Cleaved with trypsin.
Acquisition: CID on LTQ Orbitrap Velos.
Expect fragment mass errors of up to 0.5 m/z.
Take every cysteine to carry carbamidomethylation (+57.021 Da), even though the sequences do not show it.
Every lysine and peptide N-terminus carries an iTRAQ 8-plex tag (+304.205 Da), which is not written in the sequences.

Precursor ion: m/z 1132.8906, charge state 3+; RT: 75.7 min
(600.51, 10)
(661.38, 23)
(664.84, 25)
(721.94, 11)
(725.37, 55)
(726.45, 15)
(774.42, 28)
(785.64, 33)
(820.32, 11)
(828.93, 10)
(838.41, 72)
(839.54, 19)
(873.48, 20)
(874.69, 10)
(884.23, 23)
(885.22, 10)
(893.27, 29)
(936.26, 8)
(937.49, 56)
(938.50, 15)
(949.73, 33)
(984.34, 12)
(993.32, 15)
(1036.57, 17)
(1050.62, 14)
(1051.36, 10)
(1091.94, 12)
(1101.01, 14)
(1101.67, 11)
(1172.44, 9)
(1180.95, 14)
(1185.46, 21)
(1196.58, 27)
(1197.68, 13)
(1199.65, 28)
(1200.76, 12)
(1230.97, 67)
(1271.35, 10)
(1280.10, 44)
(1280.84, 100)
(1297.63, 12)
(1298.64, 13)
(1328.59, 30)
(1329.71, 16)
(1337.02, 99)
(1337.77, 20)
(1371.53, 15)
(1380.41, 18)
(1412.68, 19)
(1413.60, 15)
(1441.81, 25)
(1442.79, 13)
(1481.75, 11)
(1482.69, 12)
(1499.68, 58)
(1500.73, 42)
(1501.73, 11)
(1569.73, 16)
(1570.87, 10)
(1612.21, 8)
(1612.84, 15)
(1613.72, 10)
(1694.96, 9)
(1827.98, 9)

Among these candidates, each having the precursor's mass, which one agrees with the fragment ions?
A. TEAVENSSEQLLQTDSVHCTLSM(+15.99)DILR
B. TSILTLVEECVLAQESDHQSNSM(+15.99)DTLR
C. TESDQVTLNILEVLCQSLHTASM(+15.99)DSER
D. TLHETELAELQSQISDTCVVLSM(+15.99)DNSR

D, peptide TLHETELAELQSQISDTCVVLSM(+15.99)DNSR. b and y ions matched to peaks: 1 for A, 3 for B, 1 for C and 30 for D.

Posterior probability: 99%
Fragment matches: 600.51 = b(8)++ | 664.84 = b(9)++ | 725.37 = y(6)+ | 726.45 = y(6)+ isotope | 785.64 = b(11)++ | 828.93 = b(12)++ | 838.41 = y(7)+ | 839.54 = y(7)+ isotope | 884.23 = b(13)-H2O++ | 893.27 = b(13)++ | 937.49 = y(8)+ | 938.50 = y(8)+ isotope | 949.73 = b(14)++ | 993.32 = b(15)++ | 1036.57 = y(9)+ | 1050.62 = b(16)++ | 1101.01 = b(17)++ | 1196.58 = y(10)+ | 1197.68 = y(10)+ isotope | 1199.65 = b(8)+ | 1200.76 = b(8)+ isotope | 1230.97 = b(19)++ | 1271.35 = b(20)-H2O++ | 1280.10 = b(20)++ | 1297.63 = y(11)+ | 1337.02 = b(21)++ | 1371.53 = y(24)++ or b(22)-H2O++ | 1380.41 = b(22)++ | 1412.68 = y(12)+ | 1413.60 = y(12)+ isotope | 1441.81 = b(10)+ | 1442.79 = b(10)+ isotope | 1482.69 = y(13)-NH3+ | 1499.68 = y(13)+ | 1500.73 = y(13)+ isotope | 1612.84 = y(14)+ | 1613.72 = y(14)+ isotope | 1827.98 = y(16)+